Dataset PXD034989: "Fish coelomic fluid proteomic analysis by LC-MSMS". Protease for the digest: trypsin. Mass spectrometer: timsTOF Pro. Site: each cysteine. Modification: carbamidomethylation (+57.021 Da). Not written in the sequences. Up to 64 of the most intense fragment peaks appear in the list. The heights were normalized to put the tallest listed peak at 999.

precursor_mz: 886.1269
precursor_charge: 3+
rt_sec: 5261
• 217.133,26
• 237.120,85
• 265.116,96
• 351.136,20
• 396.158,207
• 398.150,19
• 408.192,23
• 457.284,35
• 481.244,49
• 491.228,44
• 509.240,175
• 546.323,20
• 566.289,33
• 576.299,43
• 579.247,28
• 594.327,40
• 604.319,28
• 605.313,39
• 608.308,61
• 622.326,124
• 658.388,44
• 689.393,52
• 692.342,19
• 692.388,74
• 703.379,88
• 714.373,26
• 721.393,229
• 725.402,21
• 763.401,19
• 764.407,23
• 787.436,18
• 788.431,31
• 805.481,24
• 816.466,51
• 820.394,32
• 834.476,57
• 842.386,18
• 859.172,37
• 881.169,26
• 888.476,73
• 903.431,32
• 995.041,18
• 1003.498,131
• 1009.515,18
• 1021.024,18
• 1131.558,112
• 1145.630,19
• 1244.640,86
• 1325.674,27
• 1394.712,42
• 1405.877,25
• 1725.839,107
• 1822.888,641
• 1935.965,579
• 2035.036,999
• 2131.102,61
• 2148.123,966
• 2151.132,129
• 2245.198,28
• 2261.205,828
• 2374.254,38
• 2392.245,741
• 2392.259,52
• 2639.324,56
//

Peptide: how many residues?
The peptide has 23 residues.

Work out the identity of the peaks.
y18 2035.04, y19 2148.12, y20 2261.21, y16 1822.89, y17 1935.97, b6 721.39, b3 396.16, b4 509.24, y8 1003.50, b5 622.33, y9 1131.56, y15 1725.84, b2 265.12, b6-H2O 703.38, y10 1244.64, a2 237.12, y7 888.48, y19-NH3 2131.10, b7 834.48, y21 2392.26, b7-H2O 816.47, a4 481.24, y5 658.39, b4-H2O 491.23, b13-H2O 1394.71, a5 594.33, y21-H2O 2374.25, internal-MLLV 457.28, y9²⁺ 566.29, y16-NH3²⁺ 903.43, internal-PHEGAS 579.25, b5-H2O 604.32, b12 1325.67, internal-YML 408.19, b14²⁺ 763.40, y6 787.44, y18-NH3²⁺ 1009.52

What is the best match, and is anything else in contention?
{"TYMLLVLPHEGASLQDTEEQLLR": "secure, 99%"}

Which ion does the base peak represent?
m/z 2035.036 is assigned as y18, that is, the last 18 residues (VLPHEGASLQDTEEQLLR), charge 1+.

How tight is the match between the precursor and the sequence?
Referenced to the computed m/z of 886.1265, the error is +0.4 ppm.

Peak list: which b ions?
b2, b3, b4, b5, b6, b7, b12 and b14.